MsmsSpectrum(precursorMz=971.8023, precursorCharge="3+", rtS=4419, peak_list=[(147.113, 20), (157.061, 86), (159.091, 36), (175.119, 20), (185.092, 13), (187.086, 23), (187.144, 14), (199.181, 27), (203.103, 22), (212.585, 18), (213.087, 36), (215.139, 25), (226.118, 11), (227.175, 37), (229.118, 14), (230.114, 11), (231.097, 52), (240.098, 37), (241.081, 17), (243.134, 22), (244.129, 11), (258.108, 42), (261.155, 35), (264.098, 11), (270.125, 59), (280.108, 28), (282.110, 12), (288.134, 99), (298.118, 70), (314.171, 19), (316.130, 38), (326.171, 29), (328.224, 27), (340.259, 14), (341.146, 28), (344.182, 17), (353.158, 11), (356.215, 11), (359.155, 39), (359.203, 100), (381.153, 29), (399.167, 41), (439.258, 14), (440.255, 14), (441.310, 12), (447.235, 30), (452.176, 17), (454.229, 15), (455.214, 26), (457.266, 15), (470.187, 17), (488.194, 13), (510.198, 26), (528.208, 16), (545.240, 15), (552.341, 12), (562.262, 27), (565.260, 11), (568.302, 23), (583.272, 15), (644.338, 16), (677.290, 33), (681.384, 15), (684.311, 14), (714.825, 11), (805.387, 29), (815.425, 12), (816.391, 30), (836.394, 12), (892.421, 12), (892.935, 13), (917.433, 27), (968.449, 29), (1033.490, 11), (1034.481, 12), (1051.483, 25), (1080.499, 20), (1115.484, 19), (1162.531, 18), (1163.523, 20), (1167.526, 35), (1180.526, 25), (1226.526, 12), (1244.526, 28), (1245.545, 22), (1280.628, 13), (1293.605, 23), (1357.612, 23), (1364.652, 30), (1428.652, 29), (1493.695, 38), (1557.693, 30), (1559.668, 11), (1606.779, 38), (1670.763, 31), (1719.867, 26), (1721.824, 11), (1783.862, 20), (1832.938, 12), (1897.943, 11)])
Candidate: EWTEQETLLLLEALEM[+15.9949]YKDDWNK 99%
Calculated mass: 2912.3790 Da
Stretches of unproven order: E1-W2, T3-L9
Labelled peaks:
y1	147.113
imm(W)	159.091
y2-NH3	244.129
y2	261.155
a2	288.134
b2-H2O	298.118
int(LEA)	314.171
b2	316.130
int(ETL-H2O)	326.171
int(TLL)	328.224
int(LLL)	340.259
int(TEQ-H2O)	341.146
int(ETL)	344.182
int(TEQ)	359.155
b3-H2O	399.167
int(TLLL)	441.310
y3	447.235
int(ETLL)	457.266
b4-H2O	528.208
y4-NH3	545.240
y4	562.262
y5	677.290
y11^2	714.825
y6	805.387
y7	968.449
y8-CH4SO	1051.483
y8	1115.484
y9-CH4SO	1180.526
y9-H2O	1226.526
y9	1244.526
y10-CH4SO	1293.605
y10	1357.612
y11-CH4SO	1364.652
y11	1428.652
y12-CH4SO	1493.695
y12	1557.693
y13-CH4SO	1606.779
y13	1670.763
y14-CH4SO	1719.867
y14	1783.862
y15-CH4SO	1832.938

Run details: Taxonomy: Homo sapiens. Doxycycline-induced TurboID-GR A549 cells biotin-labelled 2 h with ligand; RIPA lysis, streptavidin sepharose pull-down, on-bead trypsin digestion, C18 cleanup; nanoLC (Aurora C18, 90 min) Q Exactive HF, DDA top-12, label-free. The sample: strain: A549; material: cells; extract: streptavidin pull-down of biotinylated proteins. Digestion was done with trypsin. Tandem mass spectra were obtained on Q Exactive HF by means of HCD fragmentation.